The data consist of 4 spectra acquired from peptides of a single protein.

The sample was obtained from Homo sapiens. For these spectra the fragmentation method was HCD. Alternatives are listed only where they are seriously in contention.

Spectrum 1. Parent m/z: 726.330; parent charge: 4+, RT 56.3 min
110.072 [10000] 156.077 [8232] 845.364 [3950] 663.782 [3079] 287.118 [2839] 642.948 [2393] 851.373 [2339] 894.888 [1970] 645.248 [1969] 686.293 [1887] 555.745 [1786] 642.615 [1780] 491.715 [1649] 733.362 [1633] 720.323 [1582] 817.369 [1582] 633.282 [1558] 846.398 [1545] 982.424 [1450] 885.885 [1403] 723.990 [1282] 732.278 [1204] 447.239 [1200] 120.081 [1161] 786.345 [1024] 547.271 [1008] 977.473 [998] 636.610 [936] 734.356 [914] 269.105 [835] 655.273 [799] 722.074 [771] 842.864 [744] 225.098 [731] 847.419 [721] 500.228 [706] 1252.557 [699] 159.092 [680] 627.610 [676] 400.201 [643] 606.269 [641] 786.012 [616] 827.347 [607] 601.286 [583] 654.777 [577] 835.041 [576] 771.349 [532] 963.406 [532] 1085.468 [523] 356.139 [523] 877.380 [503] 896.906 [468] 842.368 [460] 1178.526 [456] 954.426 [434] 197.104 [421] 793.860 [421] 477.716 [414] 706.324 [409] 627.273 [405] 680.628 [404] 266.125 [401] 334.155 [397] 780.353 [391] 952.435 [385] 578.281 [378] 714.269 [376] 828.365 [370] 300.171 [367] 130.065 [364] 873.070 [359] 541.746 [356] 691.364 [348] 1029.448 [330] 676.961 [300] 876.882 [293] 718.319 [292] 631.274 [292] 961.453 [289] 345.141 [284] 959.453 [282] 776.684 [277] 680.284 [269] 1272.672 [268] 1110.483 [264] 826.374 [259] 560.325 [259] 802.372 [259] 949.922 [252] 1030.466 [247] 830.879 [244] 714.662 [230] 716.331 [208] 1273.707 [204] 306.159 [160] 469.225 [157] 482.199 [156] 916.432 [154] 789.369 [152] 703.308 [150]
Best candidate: ERDEDSLHQTDLFDSHMLWFLMH, very high, 99%
Identified fragments:
110.07,imm. H
120.08,imm. F
156.08,y1
159.09,imm. W
197.10,int SH-CO
225.10,int SH
266.13,int HQ
269.11,y2-H2O
287.12,y2
300.17,int LW
306.16,int WF-CO
334.16,int WF
345.14,int QTD
356.14,int SHM
400.20,y3
447.24,int LWF
469.23,int SHML
482.20,int HQTD
491.72,b8++
547.27,y4
555.75,b9++
560.33,int LWFL
578.28,int MLWF
601.29,y9++
606.27,b10++
642.62,b16+++
642.95,b16+++ 13C
645.25,b5
654.78,b11-H2O++
655.27,b11-NH3++
663.78,b11++
686.29,b17+++
714.27,b6-H2O
720.32,b12++
722.07,prec-NH3++++
723.99,b18+++
732.28,b6
786.01,b19+++
786.35,b19+++ 13C
793.86,b13++
817.37,a7
827.35,b7-H2O
835.04,b20+++
842.37,b14-H2O++
842.86,b14-NH3++
845.36,b7
846.40,y13++
851.37,b14++
885.89,b15-H2O++
894.89,b15++
896.91,y14++
952.44,y15-NH3++
954.43,a8
977.47,y7
982.42,b8
1110.48,b9
1178.53,b19++

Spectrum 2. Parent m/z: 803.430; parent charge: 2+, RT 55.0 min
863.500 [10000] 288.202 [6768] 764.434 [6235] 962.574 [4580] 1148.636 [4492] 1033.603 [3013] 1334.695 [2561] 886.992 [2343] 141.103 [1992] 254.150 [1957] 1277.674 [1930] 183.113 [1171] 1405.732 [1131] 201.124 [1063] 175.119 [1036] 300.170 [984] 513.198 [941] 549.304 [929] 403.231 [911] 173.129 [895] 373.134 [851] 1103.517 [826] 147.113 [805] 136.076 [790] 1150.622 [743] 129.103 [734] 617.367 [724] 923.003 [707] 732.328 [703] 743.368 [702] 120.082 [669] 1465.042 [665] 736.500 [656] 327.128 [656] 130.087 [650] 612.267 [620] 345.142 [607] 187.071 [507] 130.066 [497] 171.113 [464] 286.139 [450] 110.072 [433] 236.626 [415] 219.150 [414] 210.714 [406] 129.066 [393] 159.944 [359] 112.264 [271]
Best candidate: LSAGEDAVVFTIDLR, very high, 99%
Identified fragments:
120.08,imm. F
129.07,int AG
171.11,int AV
173.13,a2
175.12,y1
183.11,b2-H2O
187.07,int GE
201.12,b2
254.15,b3-H2O
286.14,int DAV
288.20,y2
345.14,int SAGE
373.13,int AGED
403.23,y3
617.37,y5
764.43,y6
863.50,y7
962.57,y8
1033.60,y9
1148.64,y10
1277.67,y11
1334.70,y12
1405.73,y13

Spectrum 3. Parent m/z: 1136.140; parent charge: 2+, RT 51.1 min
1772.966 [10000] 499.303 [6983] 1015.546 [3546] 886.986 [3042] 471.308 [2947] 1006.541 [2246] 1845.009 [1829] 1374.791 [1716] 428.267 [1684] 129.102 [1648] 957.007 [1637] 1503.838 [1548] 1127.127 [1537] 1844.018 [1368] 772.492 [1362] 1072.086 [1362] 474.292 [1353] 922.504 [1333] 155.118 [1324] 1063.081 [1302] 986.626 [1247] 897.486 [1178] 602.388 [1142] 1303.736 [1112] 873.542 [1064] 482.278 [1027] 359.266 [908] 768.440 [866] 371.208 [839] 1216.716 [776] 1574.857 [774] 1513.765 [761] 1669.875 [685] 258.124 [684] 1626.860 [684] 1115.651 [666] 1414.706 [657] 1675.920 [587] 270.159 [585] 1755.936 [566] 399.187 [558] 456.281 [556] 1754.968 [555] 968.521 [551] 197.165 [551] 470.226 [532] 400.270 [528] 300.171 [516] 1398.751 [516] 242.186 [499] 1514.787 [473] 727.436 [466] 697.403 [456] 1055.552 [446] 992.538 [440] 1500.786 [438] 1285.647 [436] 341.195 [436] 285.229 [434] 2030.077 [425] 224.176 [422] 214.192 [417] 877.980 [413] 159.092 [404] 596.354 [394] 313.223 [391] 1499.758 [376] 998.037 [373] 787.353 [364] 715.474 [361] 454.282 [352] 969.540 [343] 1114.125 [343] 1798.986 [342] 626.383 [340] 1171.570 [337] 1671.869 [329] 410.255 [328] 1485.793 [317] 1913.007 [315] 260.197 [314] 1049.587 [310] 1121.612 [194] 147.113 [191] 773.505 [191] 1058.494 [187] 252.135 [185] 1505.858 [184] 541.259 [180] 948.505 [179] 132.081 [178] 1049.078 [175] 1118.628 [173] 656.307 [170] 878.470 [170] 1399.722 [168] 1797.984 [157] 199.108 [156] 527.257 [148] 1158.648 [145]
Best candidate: KIWAPTAEASTELTGLKDVIK, very high, 99%
Identified fragments:
129.10,y1-H2O
147.11,y1
159.09,imm. W
199.11,int PT
214.19,a2
224.18,b2-H2O
242.19,b2
258.12,int WA
260.20,y2
300.17,int IW
359.27,y3
371.21,int IWA
399.19,int PTAE
400.27,a3
410.26,b3-H2O
428.27,b3
456.28,y4-H2O
470.23,int PTAEA
471.31,a4
474.29,y4
482.28,b4-NH3
499.30,b4
596.35,b5
602.39,y5
697.40,b6
715.47,y6
768.44,b7
772.49,y7
873.54,y8
877.98,y17-H2O++
878.47,y17-NH3++
886.99,y17++
897.49,b8
922.50,y18++
957.01,b18++
968.52,b9
986.63,y9
998.04,b19-NH3++
1006.54,b19++
1015.55,y19++
1055.55,b10
1063.08,b20++
1072.09,y20++
1127.13,prec-H2O++
1216.72,y11
1285.65,b12
1303.74,y12
1374.79,y13
1499.76,b14
1503.84,y14
1574.86,y15
1669.88,b16
1675.92,y16
1754.97,y17-H2O
1755.94,y17-NH3
1772.97,y17
1797.98,b17
1844.02,y18
1845.01,y18 13C
1913.01,b18
2030.08,y19

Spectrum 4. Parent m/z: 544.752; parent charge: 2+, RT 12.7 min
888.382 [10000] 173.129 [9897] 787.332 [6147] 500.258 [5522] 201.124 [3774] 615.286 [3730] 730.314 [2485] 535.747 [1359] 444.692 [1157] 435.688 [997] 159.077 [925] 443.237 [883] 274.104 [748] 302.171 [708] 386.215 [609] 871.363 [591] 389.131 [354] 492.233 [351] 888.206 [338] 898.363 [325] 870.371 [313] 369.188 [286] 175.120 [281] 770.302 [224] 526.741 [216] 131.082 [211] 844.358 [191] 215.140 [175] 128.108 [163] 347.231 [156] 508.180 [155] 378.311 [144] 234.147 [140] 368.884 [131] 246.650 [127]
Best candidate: SLTGDDGGPNR, very high, 99%
Identified fragments:
131.08,int TG-CO
159.08,int TG
173.13,a2
175.12,y1
201.12,b2
215.14,int LT
274.10,int TGD
302.17,b3
369.19,y3-NH3
386.22,y3
389.13,int TGDD
435.69,y9-H2O++
443.24,y4
444.69,y9++
492.23,y10-H2O++
500.26,y5
535.75,prec-H2O++
615.29,y6
730.31,y7
770.30,y8-NH3
787.33,y8
870.37,y9-H2O
871.36,y9-NH3
888.38,y9

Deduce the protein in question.
DDB1- and CUL4-associated factor 8 (DCAF8, Q5TAQ9).

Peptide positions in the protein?
SLTGDDGGPNR (49-59), LSAGEDAVVFTIDLR (300-314), KIWAPTAEASTELTGLKDVIK (503-523), ERDEDSLHQTDLFDSHMLWFLMH (528-550).

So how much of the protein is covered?
Of 597 residues, they cover 70 (12%).